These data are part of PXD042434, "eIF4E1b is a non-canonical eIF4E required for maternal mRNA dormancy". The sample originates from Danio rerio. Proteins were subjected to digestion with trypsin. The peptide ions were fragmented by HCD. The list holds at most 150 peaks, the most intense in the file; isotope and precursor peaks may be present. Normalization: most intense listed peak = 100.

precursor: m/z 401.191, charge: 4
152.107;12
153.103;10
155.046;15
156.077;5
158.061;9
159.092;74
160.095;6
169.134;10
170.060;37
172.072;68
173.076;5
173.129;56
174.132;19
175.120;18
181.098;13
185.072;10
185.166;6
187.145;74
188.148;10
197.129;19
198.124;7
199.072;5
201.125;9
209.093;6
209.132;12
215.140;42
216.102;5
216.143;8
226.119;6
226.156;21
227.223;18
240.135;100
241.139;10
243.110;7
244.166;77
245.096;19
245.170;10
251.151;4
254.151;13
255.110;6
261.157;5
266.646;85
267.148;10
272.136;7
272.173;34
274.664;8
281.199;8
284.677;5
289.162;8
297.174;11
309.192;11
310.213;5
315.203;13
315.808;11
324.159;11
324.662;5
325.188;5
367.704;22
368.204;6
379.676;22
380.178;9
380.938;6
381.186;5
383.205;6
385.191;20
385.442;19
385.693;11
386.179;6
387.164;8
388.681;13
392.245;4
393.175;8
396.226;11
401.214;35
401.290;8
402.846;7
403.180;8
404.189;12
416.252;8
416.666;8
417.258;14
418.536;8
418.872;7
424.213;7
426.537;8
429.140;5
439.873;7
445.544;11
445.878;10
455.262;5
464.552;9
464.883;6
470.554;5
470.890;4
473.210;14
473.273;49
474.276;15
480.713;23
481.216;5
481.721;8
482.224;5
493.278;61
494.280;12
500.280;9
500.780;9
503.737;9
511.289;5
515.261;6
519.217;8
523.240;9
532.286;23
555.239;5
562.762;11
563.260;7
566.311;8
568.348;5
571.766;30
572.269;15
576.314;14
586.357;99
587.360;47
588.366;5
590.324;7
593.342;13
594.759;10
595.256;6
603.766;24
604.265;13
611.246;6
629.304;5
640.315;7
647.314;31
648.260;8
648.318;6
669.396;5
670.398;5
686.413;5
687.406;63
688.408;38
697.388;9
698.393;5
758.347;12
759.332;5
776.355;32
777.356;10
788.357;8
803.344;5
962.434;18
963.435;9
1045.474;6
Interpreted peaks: y2 at 261.157, y3 at 417.258, y3²⁺ at 209.132, y4 at 532.286, y4²⁺ at 266.646, y5 at 647.314, y5²⁺ at 324.159, y6 at 776.355, y6²⁺ at 388.681, y7 at 962.434, y8²⁺ at 555.239, y9²⁺ at 603.766, y9³⁺ at 402.846, y10³⁺ at 445.544, b2 at 155.046, b4 at 396.226, b5 at 493.278, b6 at 640.315, y4-NH3 at 515.261, y5-H2O at 629.304, y6-H2O at 758.347, y6-NH3 at 759.332, y6-H2O²⁺ at 379.676, y7-NH3²⁺ at 473.210, y8-CH4SO at 1045.474, y8-CH4SO²⁺ at 523.240, y9-CH4SO²⁺ at 571.766, y9-H2O²⁺ at 594.759, b6-CH4SO at 576.314, a3 at 240.135, precursor-CH4SO⁴⁺ at 385.191, internal DRN at 386.179, internal DDR at 387.164, W immonium at 159.092, W immonium M+1 at 160.095, a3 M+1 at 241.139, y4²⁺ M+1 at 267.148, y5²⁺ M+1 at 324.662, y6-H2O²⁺ M+1 at 380.178, precursor-CH4SO⁴⁺ M+1 at 385.442, precursor-CH4SO⁴⁺ M+2 at 385.693, y9³⁺ M+1 at 403.180, y10³⁺ M+1 at 445.878, b5 M+1 at 494.280, y9-CH4SO²⁺ M+1 at 572.269, y9-H2O²⁺ M+1 at 595.256, y9²⁺ M+1 at 604.265, y5 M+1 at 648.318, y6 M+1 at 777.356, y7 M+1 at 963.435
Leading candidate: D(-h2o)GIKPM(ox)WEDDRNK, 85%
PTMs: dehydration on D1 and oxidation on M6; Molecular formula: C68H104N20O23S; Theoretical neutral mass: 1600.7304 Da; Explained intensity: 38%; Bond coverage: 10 of 12; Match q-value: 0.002; Stretches of unproven order: D1-G2, N12-K13